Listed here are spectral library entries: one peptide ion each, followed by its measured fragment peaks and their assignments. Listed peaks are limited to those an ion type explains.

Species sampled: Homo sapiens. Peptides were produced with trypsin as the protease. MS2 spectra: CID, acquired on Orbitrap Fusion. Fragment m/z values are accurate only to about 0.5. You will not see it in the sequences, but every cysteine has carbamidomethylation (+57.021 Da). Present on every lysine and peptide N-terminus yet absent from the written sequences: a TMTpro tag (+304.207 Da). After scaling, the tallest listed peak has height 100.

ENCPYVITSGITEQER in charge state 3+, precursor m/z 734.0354
1180.6 (23) = b7 | 1133.6 (26) = y10 | 1067.6 (31) = b6 | 1021.5 (21) = y9 13C |
1020.6 (39) = y9 | 1013.7 (59) = b15 2+ | 968.5 (15) = b5 | 919.5 (37) = y8 |
833.3 (32) = y7 13C | 832.4 (67) = y7 | 820.3 (43) = b12 2+ | 775.4 (32) = y6 |
770.2 (82) = b11 2+ | 713.7 (16) = b10 2+ | 708.4 (16) = b3 | 698.5 (19) = y12 2+ |
663.4 (32) = y5 13C | 662.3 (81) = y5 | 641.6 (100) = b8 2+ | 632.4 (27) = b8-H2O 2+ |
561.3 (49) = y4 | 432.3 (27) = y3
Confidence: 99%

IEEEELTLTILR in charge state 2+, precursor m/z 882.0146
1589.9 (8) = b11 13C | 1588.9 (12) = b11 | 1457.9 (10) = b10-H2O | 1362.8 (9) = b9 |
1346.7 (43) = y11 13C | 1345.8 (100) = y11 | 1344.8 (15) = b9-H2O | 1327.8 (14) = y11-H2O |
1261.7 (8) = b8 | 1243.7 (14) = b8-H2O | 1217.7 (21) = y10 13C | 1216.7 (39) = y10 |
1148.8 (15) = b7 | 1130.7 (14) = b7-H2O | 1088.7 (13) = y9 13C | 1087.6 (30) = y9 |
1048.7 (8) = b6 13C | 1047.6 (35) = b6 | 959.6 (8) = y8 13C | 958.6 (34) = y8 |
935.5 (12) = b5 13C | 934.5 (47) = b5 | 873.3 (50) = p-H2O 2+ | 830.6 (9) = y7 13C |
829.6 (54) = y7 | 806.4 (11) = b4 13C | 805.4 (38) = b4 | 716.5 (14) = y6 |
676.5 (27) = b3 | 615.4 (16) = y5 | 547.3 (30) = b2 | 502.3 (9) = y4 |
418.3 (46) = b1 | 390.3 (19) = a1
Confidence: 99%

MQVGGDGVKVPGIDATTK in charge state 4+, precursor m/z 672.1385
1107.7 (4) = y8 13C | 1106.6 (7) = y8 | 1089.7 (3) = y8-H2O 13C | 1088.7 (4) = y8-H2O |
981.7 (3) = b14 2+ | 839.4 (3) = y5 | 819.7 (10) = y10 2+ | 790.6 (58) = b10 2+ |
664.4 (2) = b3 13C | 663.4 (100) = b3 | 653.4 (4) = y3 | 636.4 (2) = y3-NH3 |
603.5 (3) = y9 2+ | 564.4 (2) = b2 | 553.7 (13) = y8 2+ | 552.4 (11) = y2 |
524.8 (9) = b8 2+ | 452.2 (3) = y1 13C | 451.3 (16) = y1
Confidence: 99%

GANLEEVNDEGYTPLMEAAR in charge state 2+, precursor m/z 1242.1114
1937.9 (11) = y17 13C | 1937.0 (11) = y17 | 1824.8 (23) = y16 13C | 1823.8 (25) = y16 |
1694.8 (30) = y15 | 1679.9 (41) = b13-NH3 | 1678.8 (33) = b13-H2O | 1596.8 (34) = b12 13C |
1595.8 (44) = b12 | 1566.7 (36) = y14 13C | 1565.8 (37) = y14 | 1467.7 (67) = y13 13C |
1466.7 (65) = y13 | 1432.8 (11) = b11 | 1376.8 (35) = b10 13C | 1375.7 (55) = b10 |
1352.6 (25) = y12 | 1247.7 (15) = b9 13C | 1246.7 (17) = b9 | 1229.6 (12) = b9-NH3 |
1132.7 (16) = b8 13C | 1131.7 (30) = b8 | 1109.6 (64) = y10 13C | 1108.6 (100) = y10 |
1018.6 (26) = b7 13C | 1017.6 (57) = b7 | 919.6 (33) = b6 13C | 918.5 (65) = b6 |
889.5 (17) = y8 13C | 888.5 (39) = y8 | 790.5 (21) = b5 13C | 789.5 (63) = b5 |
788.4 (40) = y7 13C | 787.5 (90) = y7 | 661.4 (12) = b4 13C | 660.5 (28) = b4 |
548.3 (13) = b3 13C | 547.3 (28) = b3
Confidence: 99%

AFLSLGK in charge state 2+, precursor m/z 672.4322
969.7 (22) = y6 13C | 968.7 (57) = y6 | 893.6 (26) = b6 | 836.5 (32) = b5 |
821.6 (41) = y5 | 818.5 (26) = b5-H2O | 723.4 (34) = b4 | 709.5 (27) = y4 13C |
708.5 (82) = y4 | 663.3 (68) = p-H2O 2+ | 637.3 (46) = b3 13C | 636.4 (100) = b3 |
621.4 (36) = y3 | 523.3 (45) = b2 | 508.4 (75) = y2 | 451.3 (64) = y1 |
376.2 (44) = b1
Confidence: 99%